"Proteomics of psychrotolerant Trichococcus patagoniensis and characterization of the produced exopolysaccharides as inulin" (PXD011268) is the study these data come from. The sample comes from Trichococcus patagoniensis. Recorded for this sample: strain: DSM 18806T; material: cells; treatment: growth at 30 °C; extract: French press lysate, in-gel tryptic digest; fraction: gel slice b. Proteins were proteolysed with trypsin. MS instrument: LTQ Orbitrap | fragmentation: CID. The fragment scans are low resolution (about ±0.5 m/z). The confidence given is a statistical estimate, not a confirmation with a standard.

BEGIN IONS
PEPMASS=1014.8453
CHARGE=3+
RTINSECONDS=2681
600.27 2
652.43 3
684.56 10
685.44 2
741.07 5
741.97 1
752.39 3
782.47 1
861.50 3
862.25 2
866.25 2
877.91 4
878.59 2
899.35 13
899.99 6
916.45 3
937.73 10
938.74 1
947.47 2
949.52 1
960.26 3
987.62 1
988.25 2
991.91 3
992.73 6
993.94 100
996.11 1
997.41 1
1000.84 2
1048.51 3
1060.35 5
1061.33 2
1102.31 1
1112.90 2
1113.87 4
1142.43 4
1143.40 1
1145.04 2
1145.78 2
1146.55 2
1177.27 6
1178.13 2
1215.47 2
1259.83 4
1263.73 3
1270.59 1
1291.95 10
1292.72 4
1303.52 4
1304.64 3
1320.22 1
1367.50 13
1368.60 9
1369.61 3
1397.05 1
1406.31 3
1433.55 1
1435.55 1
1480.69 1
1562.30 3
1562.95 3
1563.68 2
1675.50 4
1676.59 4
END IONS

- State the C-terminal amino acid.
  R (arginine).

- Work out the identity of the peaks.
  y11²⁺ = 684.56; y6 = 752.39; y23³⁺ = 899.35; y24³⁺ = 937.73; y16²⁺ = 991.91; y17²⁺ = 1048.51; b10 = 1060.35; b10+i = 1061.33; y9 = 1142.43; y9+i = 1143.40; y19²⁺ = 1177.27; y22²⁺ = 1291.95; b12-NH3 = 1303.52; b12-NH3+i = 1304.64; y11 = 1367.50; y11+i = 1368.60; b13 = 1433.55; b15 = 1675.50; b15+i = 1676.59

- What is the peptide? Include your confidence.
  TMDIGGDKELPYLELPKEM(ox)NPFLGYR (very high)

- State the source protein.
  Phosphoenolpyruvate-protein phosphotransferase (C8U37_10192, A0A2T5IR09), residues 335 to 360.

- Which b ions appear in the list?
  b10, b13 and b15.

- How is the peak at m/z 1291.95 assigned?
  m/z 1291.95: y22²⁺, the last 22 residues (GGDKELPYLELPKEMNPFLGYR), charge 2+.

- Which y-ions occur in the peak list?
  y6, y9, y11, y16, y17, y19, y22, y23 and y24.